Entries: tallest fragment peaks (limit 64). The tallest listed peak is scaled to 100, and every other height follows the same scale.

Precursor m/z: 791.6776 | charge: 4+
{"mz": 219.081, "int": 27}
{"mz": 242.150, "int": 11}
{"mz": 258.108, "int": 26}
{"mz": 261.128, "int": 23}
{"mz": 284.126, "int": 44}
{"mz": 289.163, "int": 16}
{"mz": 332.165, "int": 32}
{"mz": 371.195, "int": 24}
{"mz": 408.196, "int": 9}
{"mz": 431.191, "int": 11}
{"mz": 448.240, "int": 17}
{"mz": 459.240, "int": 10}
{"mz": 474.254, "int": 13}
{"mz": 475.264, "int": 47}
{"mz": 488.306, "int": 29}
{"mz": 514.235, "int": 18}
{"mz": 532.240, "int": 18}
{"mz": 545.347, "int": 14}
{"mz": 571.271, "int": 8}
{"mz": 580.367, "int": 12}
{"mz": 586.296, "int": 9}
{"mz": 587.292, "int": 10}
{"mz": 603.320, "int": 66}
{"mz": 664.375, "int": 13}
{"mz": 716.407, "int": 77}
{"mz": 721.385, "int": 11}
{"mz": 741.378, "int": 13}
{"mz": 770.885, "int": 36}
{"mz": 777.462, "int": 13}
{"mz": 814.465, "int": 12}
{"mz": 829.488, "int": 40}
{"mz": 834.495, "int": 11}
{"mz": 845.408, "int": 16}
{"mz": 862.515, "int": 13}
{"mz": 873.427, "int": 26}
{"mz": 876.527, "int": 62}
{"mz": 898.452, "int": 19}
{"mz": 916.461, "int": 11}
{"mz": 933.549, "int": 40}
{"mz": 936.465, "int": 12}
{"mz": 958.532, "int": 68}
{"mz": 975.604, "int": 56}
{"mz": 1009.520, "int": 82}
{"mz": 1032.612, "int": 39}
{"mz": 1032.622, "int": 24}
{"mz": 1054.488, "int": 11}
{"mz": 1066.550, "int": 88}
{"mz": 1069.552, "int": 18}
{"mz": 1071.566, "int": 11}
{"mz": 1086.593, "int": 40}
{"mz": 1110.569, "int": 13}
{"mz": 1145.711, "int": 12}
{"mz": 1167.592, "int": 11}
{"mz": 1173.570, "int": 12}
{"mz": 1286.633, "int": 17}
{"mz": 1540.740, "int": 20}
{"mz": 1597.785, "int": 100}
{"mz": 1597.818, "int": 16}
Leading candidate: ILSHNVIVVIAM[Oxidation]LFPADFTPEVH[Carbamidomethyl]VSVDK (less likely)
Labelled peaks:
  1597.785 y14
  1066.550 y9
  876.527 b8
  975.604 b9
  284.126 internal PAD
  332.165 internal IAM[Oxidation]
  488.306 b9^2+
  371.195 y6^2+
  532.240 internal PADFT
  448.240 y4
  777.462 b7
  664.375 b6
  741.378 y6
  580.367 b11^2+
  1167.592 y10
  431.191 internal FPAD
  408.196 internal M[Oxidation]LF

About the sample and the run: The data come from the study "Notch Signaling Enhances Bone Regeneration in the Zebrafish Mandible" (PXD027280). This sample is of Danio rerio origin. Experimental condition: material: regenerating mandible tissue. Peptides were produced with trypsin as the protease. Data acquired on Q Exactive HF. Multiply charged fragments may be listed at their singly charged m/z, since the data were charge-deconvoluted.